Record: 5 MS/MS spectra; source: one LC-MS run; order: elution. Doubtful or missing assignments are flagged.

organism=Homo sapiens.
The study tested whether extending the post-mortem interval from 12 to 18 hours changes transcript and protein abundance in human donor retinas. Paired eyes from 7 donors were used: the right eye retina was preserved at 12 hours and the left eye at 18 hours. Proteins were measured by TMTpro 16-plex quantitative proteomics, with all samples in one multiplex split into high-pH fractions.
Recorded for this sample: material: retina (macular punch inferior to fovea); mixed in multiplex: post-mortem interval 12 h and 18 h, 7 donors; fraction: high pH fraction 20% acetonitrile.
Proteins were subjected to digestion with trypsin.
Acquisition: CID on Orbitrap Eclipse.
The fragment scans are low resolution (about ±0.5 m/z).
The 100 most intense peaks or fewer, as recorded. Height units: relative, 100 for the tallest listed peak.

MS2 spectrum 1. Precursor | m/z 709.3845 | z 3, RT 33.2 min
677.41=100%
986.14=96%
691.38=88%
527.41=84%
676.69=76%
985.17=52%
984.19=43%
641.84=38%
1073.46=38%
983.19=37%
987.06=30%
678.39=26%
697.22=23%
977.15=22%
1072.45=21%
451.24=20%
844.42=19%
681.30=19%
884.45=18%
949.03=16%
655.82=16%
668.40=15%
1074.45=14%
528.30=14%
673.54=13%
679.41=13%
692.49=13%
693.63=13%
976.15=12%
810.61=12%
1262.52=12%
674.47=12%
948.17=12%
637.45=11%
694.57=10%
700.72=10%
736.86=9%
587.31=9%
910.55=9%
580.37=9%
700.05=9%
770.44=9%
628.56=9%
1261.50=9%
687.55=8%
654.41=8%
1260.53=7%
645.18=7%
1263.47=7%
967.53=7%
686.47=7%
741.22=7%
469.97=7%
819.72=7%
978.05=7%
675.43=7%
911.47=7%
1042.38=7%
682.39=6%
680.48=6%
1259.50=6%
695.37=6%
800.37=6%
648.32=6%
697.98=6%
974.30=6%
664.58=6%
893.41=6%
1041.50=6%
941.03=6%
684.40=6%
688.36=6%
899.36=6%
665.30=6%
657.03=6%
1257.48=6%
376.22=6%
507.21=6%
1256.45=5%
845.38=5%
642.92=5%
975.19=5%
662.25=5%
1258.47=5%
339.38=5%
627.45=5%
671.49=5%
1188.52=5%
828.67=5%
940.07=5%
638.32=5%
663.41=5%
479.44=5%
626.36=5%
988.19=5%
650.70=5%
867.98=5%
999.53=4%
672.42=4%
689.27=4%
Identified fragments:
m/z 587.31: y5
m/z 844.42: y7 +QE
m/z 1073.46: y10 +GGN[Deamidated]
m/z 1188.52: y11 +D
m/z 867.98: y13^2 +NK[TMTpro]
m/z 527.41: b4^2
m/z 641.84: b7^2 +GGN[Deamidated]
m/z 770.44: b9^2 +QE
m/z 884.45: b11^2 +VE
m/z 941.03: b12^2 +I
m/z 910.55: a3
m/z 845.38: y7 M+1
m/z 1074.45: y10 M+1
Call: [TMTpro]-SNK[TMTpro]DGGN[Deamidated]QEVEIAR
Confidence in the match: fairly high, 85%
Alternatives: [TMTpro]-SN[Deamidated]K[TMTpro]DGGNQEVEIAR (very low, 5%)
Same sequence; the site is what is uncertain.
Elemental formula: C76[13C]14H150N22[15N]4O32; Measured neutral mass: 2125.132 Da

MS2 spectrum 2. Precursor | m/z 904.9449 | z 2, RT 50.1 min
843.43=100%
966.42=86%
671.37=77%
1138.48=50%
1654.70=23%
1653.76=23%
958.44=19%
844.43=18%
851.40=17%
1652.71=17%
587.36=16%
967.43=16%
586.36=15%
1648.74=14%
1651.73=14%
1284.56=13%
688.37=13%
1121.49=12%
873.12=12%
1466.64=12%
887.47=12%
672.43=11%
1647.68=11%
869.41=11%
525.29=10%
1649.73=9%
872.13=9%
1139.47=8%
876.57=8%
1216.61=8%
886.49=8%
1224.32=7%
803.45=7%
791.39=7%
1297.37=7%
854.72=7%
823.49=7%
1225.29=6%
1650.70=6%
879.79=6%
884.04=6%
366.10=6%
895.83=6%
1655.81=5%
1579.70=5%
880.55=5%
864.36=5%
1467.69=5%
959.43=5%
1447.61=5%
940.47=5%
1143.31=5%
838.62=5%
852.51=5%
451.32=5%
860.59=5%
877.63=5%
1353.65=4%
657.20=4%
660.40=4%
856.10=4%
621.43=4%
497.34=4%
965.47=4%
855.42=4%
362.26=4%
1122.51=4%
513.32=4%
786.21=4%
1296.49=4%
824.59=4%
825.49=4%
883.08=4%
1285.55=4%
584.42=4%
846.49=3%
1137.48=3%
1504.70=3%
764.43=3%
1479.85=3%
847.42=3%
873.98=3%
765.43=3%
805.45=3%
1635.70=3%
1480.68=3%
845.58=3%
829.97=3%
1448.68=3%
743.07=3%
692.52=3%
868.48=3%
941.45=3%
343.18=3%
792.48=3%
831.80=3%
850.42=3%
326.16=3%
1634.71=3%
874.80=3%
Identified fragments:
m/z 343.18: y3 +PAR
m/z 513.32: y5 +GL
m/z 584.42: y6 +A
m/z 671.37: y7 +S
m/z 843.43: y9 +GD
m/z 958.44: y10 +N[Deamidated]
m/z 1121.49: y11 +Y
m/z 1284.56: y12 +Y
m/z 1447.61: y13 +Y
m/z 362.26: b1 +[TMTpro]-G
m/z 525.29: b2 +Y
m/z 688.37: b3 +Y
m/z 851.40: b4 +Y
m/z 966.42: b5 +N[Deamidated]
m/z 1138.48: b7 +GD
m/z 1296.49: b9 +SA
m/z 1353.65: b10 +G
m/z 1466.64: b11 +L
m/z 1634.71: b13 +PA
m/z 326.16: y3-NH3
m/z 940.47: y10-H2O
m/z 497.34: a2
m/z 660.40: a3
m/z 823.49: a4
m/z 672.43: y7 M+1
m/z 844.43: y9 M+1
m/z 852.51: b4 M+1
m/z 959.43: y10 M+1
m/z 967.43: b5 M+1
m/z 1122.51: y11 M+1
m/z 1139.47: b7 M+1
m/z 1285.55: y12 M+1
m/z 1467.69: b11 M+1
m/z 1635.70: b13 M+1
Call: [TMTpro]-GYYYN[Deamidated]GDSAGLPAR
Confidence in the match: high, 99%
Elemental formula: C75[13C]7H118N18[15N]2O26; Measured neutral mass: 1807.875 Da

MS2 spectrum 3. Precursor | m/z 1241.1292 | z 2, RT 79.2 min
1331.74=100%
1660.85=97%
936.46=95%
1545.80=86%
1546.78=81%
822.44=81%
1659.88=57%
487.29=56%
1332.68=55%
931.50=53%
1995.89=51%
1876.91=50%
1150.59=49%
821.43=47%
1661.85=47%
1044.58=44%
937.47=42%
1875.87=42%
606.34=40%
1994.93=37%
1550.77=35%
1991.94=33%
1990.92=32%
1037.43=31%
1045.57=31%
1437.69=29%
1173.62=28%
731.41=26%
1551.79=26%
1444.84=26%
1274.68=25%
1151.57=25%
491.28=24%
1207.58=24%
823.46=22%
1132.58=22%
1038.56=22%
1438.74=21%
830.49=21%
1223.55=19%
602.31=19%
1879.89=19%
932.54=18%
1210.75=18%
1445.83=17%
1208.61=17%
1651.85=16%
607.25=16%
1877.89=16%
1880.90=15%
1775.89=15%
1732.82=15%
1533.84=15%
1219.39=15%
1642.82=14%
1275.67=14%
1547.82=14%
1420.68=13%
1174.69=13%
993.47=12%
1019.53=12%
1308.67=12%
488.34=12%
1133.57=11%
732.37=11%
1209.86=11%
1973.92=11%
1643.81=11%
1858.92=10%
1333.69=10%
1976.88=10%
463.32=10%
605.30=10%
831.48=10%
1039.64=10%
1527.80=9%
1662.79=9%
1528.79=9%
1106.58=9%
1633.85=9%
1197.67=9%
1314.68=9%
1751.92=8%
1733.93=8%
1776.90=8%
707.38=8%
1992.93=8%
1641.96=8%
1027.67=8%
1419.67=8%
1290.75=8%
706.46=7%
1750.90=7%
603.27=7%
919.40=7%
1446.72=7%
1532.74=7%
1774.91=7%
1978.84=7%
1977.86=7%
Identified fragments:
m/z 487.29: y4
m/z 602.31: y5 +D
m/z 731.41: y6 +E
m/z 830.49: y7 +V
m/z 931.50: y8 +T
m/z 1044.58: y9 +I
m/z 1173.62: y10 +E
m/z 1274.68: y11 +T
m/z 1331.74: y12 +G
m/z 1444.84: y13 +L
m/z 1545.80: y14 +T
m/z 1660.85: y15 +N[Deamidated]
m/z 1775.89: y16 +D
m/z 1876.91: y17 +T
m/z 1990.92: y18 +N
m/z 491.28: b1 +[TMTpro]-W
m/z 605.30: b2 +N
m/z 706.46: b3 +T
m/z 821.43: b4 +D
m/z 936.46: b5 +N[Deamidated]
m/z 1037.43: b6 +T
m/z 1150.59: b7 +L
m/z 1207.58: b8 +G
m/z 1308.67: b9 +T
m/z 1437.69: b10 +E
m/z 1550.77: b11 +I
m/z 1651.85: b12 +T
m/z 1750.90: b13 +V
m/z 1879.89: b14 +E
m/z 1994.93: b15 +D
m/z 1027.67: y9-NH3
m/z 1314.68: y12-NH3
m/z 1527.80: y14-H2O
m/z 1642.82: y15-H2O
m/z 1858.92: y17-H2O
m/z 1973.92: y18-NH3
m/z 919.40: b5-NH3
m/z 1019.53: b6-H2O
m/z 1132.58: b7-H2O
m/z 1290.75: b9-H2O
m/z 1419.67: b10-H2O
m/z 1420.68: b10-NH3
m/z 1532.74: b11-H2O
m/z 1533.84: b11-NH3
m/z 1633.85: b12-H2O
m/z 1732.82: b13-H2O
m/z 1976.88: b15-H2O
m/z 463.32: a1
m/z 488.34: y4 M+1
m/z 603.27: y5 M+1
m/z 732.37: y6 M+1
m/z 831.48: y7 M+1
m/z 932.54: y8 M+1
m/z 937.47: b5 M+1
m/z 1038.56: b6 M+1
m/z 1045.57: y9 M+1
m/z 1151.57: b7 M+1
m/z 1174.69: y10 M+1
m/z 1208.61: b8 M+1
m/z 1275.67: y11 M+1
m/z 1332.68: y12 M+1
m/z 1438.74: b10 M+1
m/z 1445.83: y13 M+1
m/z 1546.78: y14 M+1
m/z 1551.79: b11 M+1
m/z 1661.85: y15 M+1
m/z 1733.93: b13-H2O M+1
m/z 1751.92: b13 M+1
m/z 1776.90: y16 M+1
m/z 1877.89: y17 M+1
m/z 1880.90: b14 M+1
m/z 1991.94: y18 M+1
m/z 1995.89: b15 M+1
Call: [TMTpro]-WNTDN[Deamidated]TLGTEITVEDQLAR
Confidence in the match: medium, 70%
Alternatives: [TMTpro]-WN[Deamidated]TDNTLGTEITVEDQLAR (very low, 25%)
Same sequence; the site is what is uncertain.
Measured neutral mass: 2480.244 Da

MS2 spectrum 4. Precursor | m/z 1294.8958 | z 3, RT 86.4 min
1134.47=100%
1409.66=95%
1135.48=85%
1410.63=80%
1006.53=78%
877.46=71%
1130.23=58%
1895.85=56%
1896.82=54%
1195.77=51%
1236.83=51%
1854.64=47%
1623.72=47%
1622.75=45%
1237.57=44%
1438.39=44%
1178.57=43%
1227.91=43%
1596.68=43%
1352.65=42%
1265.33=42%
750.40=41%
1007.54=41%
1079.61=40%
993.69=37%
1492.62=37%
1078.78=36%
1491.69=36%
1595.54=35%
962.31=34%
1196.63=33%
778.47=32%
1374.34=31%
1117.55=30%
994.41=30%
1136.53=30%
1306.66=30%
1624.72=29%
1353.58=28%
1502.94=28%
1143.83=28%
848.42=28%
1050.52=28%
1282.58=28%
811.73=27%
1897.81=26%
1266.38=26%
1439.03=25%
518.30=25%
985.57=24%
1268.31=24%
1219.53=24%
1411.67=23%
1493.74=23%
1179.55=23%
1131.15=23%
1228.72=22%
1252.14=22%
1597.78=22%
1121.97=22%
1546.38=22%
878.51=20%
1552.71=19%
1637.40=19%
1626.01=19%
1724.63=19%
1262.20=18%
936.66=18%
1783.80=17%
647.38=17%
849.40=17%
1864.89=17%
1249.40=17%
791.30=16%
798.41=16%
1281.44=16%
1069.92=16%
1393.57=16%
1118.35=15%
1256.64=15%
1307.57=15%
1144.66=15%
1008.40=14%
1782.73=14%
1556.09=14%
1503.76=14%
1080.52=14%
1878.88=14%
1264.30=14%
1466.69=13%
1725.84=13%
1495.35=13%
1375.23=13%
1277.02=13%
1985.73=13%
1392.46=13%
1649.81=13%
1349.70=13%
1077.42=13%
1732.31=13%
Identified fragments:
m/z 791.30: y6
m/z 848.42: y7 +G
m/z 962.31: y8 +N
m/z 1077.42: y9 +D
m/z 1134.47: y10 +G
m/z 1281.44: y11 +F
m/z 1352.65: y12 +A
m/z 1409.66: y13 +G
m/z 1595.54: y14 +W
m/z 798.41: y14^2
m/z 1724.63: y15 +E
m/z 936.66: y16^2 +M[Oxidation]
m/z 1985.73: y17 +N
m/z 993.69: y17^2
m/z 1130.23: y19^2 +C[Carbamidomethyl]I
m/z 1195.77: y20^2 +M
m/z 1438.39: y25^2
m/z 1502.94: y26^2 +E
m/z 647.38: b3 +[TMTpro]-NVE
m/z 778.47: b4 +M
m/z 877.46: b5 +V
m/z 1006.53: b6 +E
m/z 1178.57: b8 +GD
m/z 1306.66: b9 +Q
m/z 1491.69: b11 +GQ
m/z 1622.75: b12 +M
m/z 1782.73: b13 +C[Carbamidomethyl]
m/z 1895.85: b14 +I
m/z 1078.78: b16^2 +NM[Oxidation]
m/z 1143.83: b17^2 +E
m/z 1236.83: b18^2 +W
m/z 1265.33: b19^2 +G
m/z 1374.34: b21^2 +AF
m/z 1626.01: b26^2
m/z 1878.88: b14-NH3
m/z 1393.57: b22-H2O^2
m/z 518.30: y4 or b2
m/z 849.40: y7 M+1
m/z 878.51: b5 M+1
m/z 1007.54: b6 M+1
m/z 1135.48: y10 M+1
m/z 1179.55: b8 M+1
m/z 1307.57: b9 M+1
m/z 1353.58: y12 M+1
m/z 1410.63: y13 M+1
m/z 1492.62: b11 M+1
m/z 1596.68: y14 M+1
m/z 1623.72: b12 M+1
m/z 1783.80: b13 M+1
m/z 1896.82: b14 M+1
Call: [TMTpro]-NVEMVEGDQGQMC[Carbamidomethyl]INM[Oxidation]EWGAFGDNGC[Carbamidomethyl]LDDIR selected as M+2
Confidence in the match: low, 45%
Alternatives: [TMTpro]-NVEMVEGDQGQMC[Carbamidomethyl]IN[Deamidated]M[Oxidation]EWGAFGDNGC[Carbamidomethyl]LDDIR selected as M+1 (very low, 30%); [TMTpro]-NVEMVEGDQGQMC[Carbamidomethyl]INM[Oxidation]EWGAFGDN[Deamidated]GC[Carbamidomethyl]LDDIR selected as M+1 (very low, 10%); [TMTpro]-NVEMVEGDQGQ[Deamidated]MC[Carbamidomethyl]INM[Oxidation]EWGAFGDNGC[Carbamidomethyl]LDDIR selected as M+1 (very low, 5%)
The 1 Da shift has two readings: isotope or deamidation.
Measured neutral mass: 3881.666 Da (M+2 peak)

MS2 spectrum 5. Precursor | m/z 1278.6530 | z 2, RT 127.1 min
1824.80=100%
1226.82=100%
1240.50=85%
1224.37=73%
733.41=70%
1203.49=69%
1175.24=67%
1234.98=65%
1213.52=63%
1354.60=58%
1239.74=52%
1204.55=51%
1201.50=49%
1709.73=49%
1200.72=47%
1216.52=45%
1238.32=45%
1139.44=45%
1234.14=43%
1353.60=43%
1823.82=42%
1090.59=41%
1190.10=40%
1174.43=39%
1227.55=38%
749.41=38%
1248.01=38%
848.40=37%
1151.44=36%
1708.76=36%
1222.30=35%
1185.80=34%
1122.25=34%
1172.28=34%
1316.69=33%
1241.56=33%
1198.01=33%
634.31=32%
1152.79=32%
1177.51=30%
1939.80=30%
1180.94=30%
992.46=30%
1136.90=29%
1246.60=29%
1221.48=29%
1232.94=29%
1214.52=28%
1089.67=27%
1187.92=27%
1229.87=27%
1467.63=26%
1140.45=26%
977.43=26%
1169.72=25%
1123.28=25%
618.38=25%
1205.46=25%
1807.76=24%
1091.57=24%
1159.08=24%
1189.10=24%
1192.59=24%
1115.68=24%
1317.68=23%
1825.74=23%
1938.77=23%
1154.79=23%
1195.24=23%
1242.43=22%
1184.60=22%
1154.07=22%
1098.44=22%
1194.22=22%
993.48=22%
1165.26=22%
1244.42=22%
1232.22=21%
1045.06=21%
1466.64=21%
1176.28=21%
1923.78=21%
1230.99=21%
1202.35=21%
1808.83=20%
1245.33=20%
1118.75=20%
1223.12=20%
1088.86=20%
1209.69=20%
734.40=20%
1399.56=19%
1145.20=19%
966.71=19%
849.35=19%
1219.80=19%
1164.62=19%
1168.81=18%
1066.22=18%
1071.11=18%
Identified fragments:
m/z 634.31: y5
m/z 749.41: y6 +D
m/z 992.46: y9 +GAD
m/z 1139.44: y10 +F
m/z 1240.50: y11 +T
m/z 1353.60: y12 +L
m/z 1466.64: y13 +I
m/z 1708.76: y15 +EL
m/z 1823.82: y16 +D
m/z 1938.77: y17 +N[Deamidated]
m/z 618.38: b3 +[TMTpro]-ELA
m/z 733.41: b4 +N[Deamidated]
m/z 848.40: b5 +D
m/z 977.43: b6 +E
m/z 1090.59: b7 +L
m/z 1203.49: b8 +I
m/z 1316.69: b9 +L
m/z 1807.76: b14
m/z 734.40: b4 M+1
m/z 849.35: b5 M+1
m/z 993.48: y9 M+1
m/z 1091.57: b7 M+1
m/z 1140.45: y10 M+1
m/z 1204.55: b8 M+1
m/z 1241.56: y11 M+1
m/z 1317.68: b9 M+1
m/z 1808.83: b14 M+1
m/z 1939.80: y17 M+1
Call: [TMTpro]-ELAN[Deamidated]DELILTFGADDVVC[Carbamidomethyl]TR
Confidence in the match: high, 99%
Elemental formula: C104[13C]7H179N25[15N]2O39S; Measured neutral mass: 2555.291 Da